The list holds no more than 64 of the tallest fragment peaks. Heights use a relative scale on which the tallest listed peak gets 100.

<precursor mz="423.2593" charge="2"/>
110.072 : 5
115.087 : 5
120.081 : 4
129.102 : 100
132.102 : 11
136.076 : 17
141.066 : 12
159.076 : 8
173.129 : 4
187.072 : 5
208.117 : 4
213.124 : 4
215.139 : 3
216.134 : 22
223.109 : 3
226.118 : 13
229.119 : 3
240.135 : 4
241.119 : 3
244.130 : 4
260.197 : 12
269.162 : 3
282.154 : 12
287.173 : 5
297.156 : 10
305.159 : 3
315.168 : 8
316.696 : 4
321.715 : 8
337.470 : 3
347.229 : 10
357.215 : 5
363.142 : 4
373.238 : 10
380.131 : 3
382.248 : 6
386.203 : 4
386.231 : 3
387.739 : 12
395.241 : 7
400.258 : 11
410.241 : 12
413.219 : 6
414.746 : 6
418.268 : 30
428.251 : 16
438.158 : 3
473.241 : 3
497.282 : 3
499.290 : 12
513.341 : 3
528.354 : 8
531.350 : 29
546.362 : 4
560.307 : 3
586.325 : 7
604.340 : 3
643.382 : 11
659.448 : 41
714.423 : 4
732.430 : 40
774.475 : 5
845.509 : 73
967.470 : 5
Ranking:
#1 ADKIASKL (99%)
Molecular formula: C37H68N10O12 | Theoretical neutral mass: 844.5018 Da | Precursor mass error: +2.6 ppm | Protein: Guanine nucleotide-binding protein-like 3-like protein (GNL3L, Q9NVN8) | Protein positions: 555-562 | Order taken from the database: none
Peak identities:
110.072 : 5 (?)
115.087 : 5 (?)
120.081 : 4 (?)
129.102 : 100 (?)
132.102 : 11 (y1)
136.076 : 17 (?)
141.066 : 12 (?)
159.076 : 8 (a2)
173.129 : 4 (?)
187.072 : 5 (b2)
208.117 : 4 (?)
213.124 : 4 (?)
215.139 : 3 (?)
216.134 : 22 (?)
223.109 : 3 (?)
226.118 : 13 (?)
229.119 : 3 (?)
240.135 : 4 (?)
241.119 : 3 (?)
244.130 : 4 (?)
260.197 : 12 (y2)
269.162 : 3 (?)
282.154 : 12 (?)
287.173 : 5 (a3)
297.156 : 10 (b3-H2O)
305.159 : 3 (?)
315.168 : 8 (b3)
316.696 : 4 (?)
321.715 : 8 (y6-NH3^2)
337.470 : 3 (?)
347.229 : 10 (y3)
357.215 : 5 (int DKI)
363.142 : 4 (?)
373.238 : 10 (?)
380.131 : 3 (?)
382.248 : 6 (?)
386.203 : 4 (?)
386.231 : 3 (?)
387.739 : 12 (y7^2)
395.241 : 7 (?)
400.258 : 11 (y4-H2O)
410.241 : 12 (b4-H2O)
413.219 : 6 (?)
414.746 : 6 (prec-NH3^2)
418.268 : 30 (y4)
428.251 : 16 (b4)
438.158 : 3 (?)
473.241 : 3 (?)
497.282 : 3 (?)
499.290 : 12 (b5)
513.341 : 3 (y5-H2O)
528.354 : 8 (?)
531.350 : 29 (y5)
546.362 : 4 (?)
560.307 : 3 (?)
586.325 : 7 (b6)
604.340 : 3 (?)
643.382 : 11 (?)
659.448 : 41 (y6)
714.423 : 4 (b7)
732.430 : 40 (?)
774.475 : 5 (y7)
845.509 : 73 (prec)
967.470 : 5 (?)

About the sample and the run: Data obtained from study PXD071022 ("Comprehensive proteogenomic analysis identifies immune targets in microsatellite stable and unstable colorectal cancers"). Source organism: Homo sapiens. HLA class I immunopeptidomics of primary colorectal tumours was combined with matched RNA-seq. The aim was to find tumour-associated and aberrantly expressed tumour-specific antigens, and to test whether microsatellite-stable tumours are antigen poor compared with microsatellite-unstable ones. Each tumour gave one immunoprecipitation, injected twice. Recorded for this sample: material: primary tumor tissue (large intestine); clinical group: colorectal adenocarcinoma; extract: HLA class I peptides (W6/32 immunoprecipitation). Undigested sample; no protease applied. Which instrument? Orbitrap Ascend.